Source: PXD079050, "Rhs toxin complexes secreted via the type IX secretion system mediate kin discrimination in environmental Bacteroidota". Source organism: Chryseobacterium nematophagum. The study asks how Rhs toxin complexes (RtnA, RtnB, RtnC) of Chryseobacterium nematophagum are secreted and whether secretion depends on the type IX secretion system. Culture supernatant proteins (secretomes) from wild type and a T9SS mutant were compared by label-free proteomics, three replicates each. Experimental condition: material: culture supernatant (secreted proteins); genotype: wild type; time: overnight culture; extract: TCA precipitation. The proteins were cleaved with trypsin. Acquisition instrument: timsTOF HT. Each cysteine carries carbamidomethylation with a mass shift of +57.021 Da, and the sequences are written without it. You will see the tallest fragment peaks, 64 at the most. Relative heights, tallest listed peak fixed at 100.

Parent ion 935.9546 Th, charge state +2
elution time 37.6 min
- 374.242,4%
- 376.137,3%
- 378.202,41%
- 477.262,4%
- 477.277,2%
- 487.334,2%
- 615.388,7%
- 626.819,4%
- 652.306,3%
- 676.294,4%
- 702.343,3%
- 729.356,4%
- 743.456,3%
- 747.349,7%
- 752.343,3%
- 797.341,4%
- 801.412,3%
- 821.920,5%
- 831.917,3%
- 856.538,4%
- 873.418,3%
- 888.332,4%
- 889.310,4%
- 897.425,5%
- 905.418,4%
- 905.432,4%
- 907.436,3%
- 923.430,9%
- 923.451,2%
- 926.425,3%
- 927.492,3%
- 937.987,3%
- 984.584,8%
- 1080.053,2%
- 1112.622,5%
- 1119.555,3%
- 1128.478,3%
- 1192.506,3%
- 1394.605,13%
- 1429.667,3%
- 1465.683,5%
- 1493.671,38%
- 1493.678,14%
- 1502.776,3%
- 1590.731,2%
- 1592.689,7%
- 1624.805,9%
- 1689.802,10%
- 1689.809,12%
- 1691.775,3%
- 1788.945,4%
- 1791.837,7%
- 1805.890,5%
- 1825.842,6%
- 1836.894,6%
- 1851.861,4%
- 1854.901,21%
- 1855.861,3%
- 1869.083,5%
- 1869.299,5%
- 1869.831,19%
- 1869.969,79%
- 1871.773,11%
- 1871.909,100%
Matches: {"NDNGQTEQGALQQLNIK": "90%"}
Modified residues: none; Calculated mass: 1869.9181 Da; Share of listed intensity explained: 7%; Bond coverage: 6 of 16; Residues the ladder does not order: N1-E7, G9-A10, Q13-L14, N15-K17
Identified fragments: 374.242 -> y3, 615.388 -> y5, 856.538 -> y7, 984.584 -> y9, 1112.622 -> y10, 1128.478 -> b11, 1624.805 -> y15-NH3